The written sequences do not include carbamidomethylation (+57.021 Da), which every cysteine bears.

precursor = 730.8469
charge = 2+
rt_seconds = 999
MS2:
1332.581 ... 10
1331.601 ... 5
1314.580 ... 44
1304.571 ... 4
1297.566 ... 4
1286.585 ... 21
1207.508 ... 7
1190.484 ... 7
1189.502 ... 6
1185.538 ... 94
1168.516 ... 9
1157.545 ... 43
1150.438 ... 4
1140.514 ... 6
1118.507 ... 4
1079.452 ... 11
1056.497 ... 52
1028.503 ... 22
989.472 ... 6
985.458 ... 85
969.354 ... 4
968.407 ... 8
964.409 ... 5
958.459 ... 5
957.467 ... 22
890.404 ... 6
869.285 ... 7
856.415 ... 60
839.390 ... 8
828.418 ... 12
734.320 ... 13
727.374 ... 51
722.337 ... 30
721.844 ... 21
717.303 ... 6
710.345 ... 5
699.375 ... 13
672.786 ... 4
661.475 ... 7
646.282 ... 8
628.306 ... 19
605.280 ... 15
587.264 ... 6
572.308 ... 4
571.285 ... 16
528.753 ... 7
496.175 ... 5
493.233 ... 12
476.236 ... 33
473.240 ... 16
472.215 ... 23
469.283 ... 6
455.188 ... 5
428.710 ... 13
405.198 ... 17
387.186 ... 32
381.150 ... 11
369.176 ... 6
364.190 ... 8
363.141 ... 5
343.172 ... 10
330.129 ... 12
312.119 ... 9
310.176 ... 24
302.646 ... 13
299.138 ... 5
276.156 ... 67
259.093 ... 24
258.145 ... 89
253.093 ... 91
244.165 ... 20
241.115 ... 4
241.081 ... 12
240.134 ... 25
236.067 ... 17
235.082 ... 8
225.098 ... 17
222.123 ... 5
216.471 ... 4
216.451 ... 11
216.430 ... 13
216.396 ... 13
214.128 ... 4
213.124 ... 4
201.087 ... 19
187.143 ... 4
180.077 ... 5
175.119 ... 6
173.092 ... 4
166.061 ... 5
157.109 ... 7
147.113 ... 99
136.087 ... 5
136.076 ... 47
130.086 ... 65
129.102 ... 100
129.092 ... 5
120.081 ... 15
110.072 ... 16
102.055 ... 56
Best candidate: RGEEVGVEEAEEK, probability 99%
Mass error: +0.1 ppm
Bonds covered: 12 of 12
Protein's organism: Echinococcus multilocularis
Order not shown by the fragments: none
Peaks accounted for:
147.113: y1 +K
276.156: y2 +E
405.198: y3 +E
476.236: y4 +A
605.280: y5 +E
734.320: y6 +E
890.404: y8 +GV
989.472: y9 +V
1118.507: y10 +E
1304.571: y12 +GE
214.128: b2 +RG
343.172: b3 +E
472.215: b4 +E
571.285: b5 +V
628.306: b6 +G
727.374: b7 +V
364.190: b7++
856.415: b8 +E
428.710: b8++
985.458: b9 +E
493.233: b9++
1056.497: b10 +A
528.753: b10++
1185.538: b11 +E
1314.580: b12 +E
129.102: y1-H2O
130.086: y1-NH3
258.145: y2-H2O
387.186: y3-H2O
587.264: y5-H2O
717.303: y6-NH3
1286.585: y12-H2O
455.188: b4-NH3
710.345: b7-NH3
839.390: b8-NH3
1168.516: b11-NH3
1297.566: b12-NH3
699.375: a7
828.418: a8
957.467: a9
1028.503: a10
1157.545: a11
721.844: precursor-H2O++
722.337: precursor-NH3++
173.092: internal EA-CO
201.087: internal EA
241.081: internal EE-H2O
259.093: internal EE
312.119: internal EEA-H2O
330.129: internal EEA
102.055: Imm-E

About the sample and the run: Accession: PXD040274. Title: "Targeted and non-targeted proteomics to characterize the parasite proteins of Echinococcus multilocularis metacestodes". The sample material stems from Echinococcus multilocularis. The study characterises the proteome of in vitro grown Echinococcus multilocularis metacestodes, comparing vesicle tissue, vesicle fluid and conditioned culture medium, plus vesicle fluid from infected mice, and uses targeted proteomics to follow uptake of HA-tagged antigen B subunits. The protein sample was treated with trypsin for digestion. Dissociation method: HCD.